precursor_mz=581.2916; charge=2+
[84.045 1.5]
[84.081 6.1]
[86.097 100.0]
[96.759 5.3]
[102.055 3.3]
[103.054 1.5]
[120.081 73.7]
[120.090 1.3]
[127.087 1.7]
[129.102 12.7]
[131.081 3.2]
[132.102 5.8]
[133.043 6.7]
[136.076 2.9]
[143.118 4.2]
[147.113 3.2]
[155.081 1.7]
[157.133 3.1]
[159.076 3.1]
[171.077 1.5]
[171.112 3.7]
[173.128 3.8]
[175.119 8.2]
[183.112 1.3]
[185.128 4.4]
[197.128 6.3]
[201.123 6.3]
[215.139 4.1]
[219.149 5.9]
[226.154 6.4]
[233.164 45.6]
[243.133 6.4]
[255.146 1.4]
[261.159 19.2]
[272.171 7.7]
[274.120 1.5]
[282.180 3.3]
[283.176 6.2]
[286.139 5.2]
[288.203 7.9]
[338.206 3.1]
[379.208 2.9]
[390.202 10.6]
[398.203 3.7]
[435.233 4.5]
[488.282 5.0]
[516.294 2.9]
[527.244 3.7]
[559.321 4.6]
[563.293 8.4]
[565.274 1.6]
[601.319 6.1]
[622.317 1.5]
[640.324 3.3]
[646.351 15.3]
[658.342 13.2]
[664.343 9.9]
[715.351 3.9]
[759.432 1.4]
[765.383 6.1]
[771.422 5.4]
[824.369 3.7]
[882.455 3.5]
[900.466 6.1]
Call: [Gln->pyro-Glu]-QILC[Carbamidomethyl]TGAYPR
Reliability: 0.99
Elemental formula: C51H80N14O15S
Theoretical neutral mass: 1160.5648 Da
Explained intensity: 31%
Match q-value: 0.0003
Observed mass: 1160.569 Da
Residues the ladder does not order: Q1-L3, G6-A7
Fragment matches: 84.045 -> a1 | 86.097 -> immonium L/I | 133.043 -> immonium C(cam) | 136.076 -> immonium Y | 175.119 -> y1 | 197.128 -> a2 | 255.146 -> y2-NH3 | 272.171 -> y2 | 338.206 -> b3 | 435.233 -> y3 | 563.293 -> y5 | 664.343 -> y6 | 824.369 -> y7

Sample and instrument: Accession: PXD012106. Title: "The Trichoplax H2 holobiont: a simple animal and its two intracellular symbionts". Taxon: Trichoplax sp. H2. Sample conditions: material: whole animals. The enzyme used for digestion was trypsin. Fragmentation by HCD; spectra measured on Q Exactive.